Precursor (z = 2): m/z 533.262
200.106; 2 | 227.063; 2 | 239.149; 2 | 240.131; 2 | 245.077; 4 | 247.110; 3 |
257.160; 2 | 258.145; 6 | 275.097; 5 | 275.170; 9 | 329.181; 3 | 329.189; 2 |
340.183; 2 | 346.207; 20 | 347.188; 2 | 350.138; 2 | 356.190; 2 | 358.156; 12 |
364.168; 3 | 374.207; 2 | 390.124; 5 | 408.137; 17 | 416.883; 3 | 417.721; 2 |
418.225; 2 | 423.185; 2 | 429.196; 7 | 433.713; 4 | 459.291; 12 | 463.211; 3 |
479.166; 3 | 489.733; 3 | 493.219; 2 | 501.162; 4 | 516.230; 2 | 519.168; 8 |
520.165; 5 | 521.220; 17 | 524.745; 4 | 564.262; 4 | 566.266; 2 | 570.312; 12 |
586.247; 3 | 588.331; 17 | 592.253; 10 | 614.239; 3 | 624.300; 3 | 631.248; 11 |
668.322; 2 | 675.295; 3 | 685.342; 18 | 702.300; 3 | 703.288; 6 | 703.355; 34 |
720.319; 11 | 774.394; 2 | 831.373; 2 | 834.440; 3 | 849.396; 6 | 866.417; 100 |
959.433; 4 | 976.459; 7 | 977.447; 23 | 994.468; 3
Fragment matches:
- 275.170: y2
- 346.207: y3
- 459.291: y4
- 588.331: y5
- 703.355: y6
- 866.417: y7
- 433.713: y7(2+)
- 994.468: y8
- 200.106: b2
- 720.319: b6
- 257.160: y2-18
- 258.145: y2-17
- 329.181: y3-17
- 570.312: y5-18
- 685.342: y6-18
- 849.396: y7-17
- 976.459: y8-18
- 977.447: y8-17
- 702.300: b6-18
- 703.288: b6-17
- 524.745: precursor-17(2+)
- 227.063: int. DE-18
- 245.077: int. DE
- 390.124: int. YDE-18
- 408.137: int. YDE
- 429.196: int. DELA
- 521.220: int. YDEL
First choice: AQYDELAQK
How sure: 98%
PTMs: none
Formula: C46H72N12O17
Calculated mass: 1064.5138 Da
Explained intensity: 73%
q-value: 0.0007
Measured neutral mass: 1064.509 Da

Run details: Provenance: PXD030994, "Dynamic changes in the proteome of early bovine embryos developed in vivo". The sample originates from Bos taurus. Experimental condition: strain: Holstein (donor dams); material: pooled embryos; setting: developed in vivo; time: blastocyst. Enzyme: trypsin. Spectrometer: timsTOF Pro.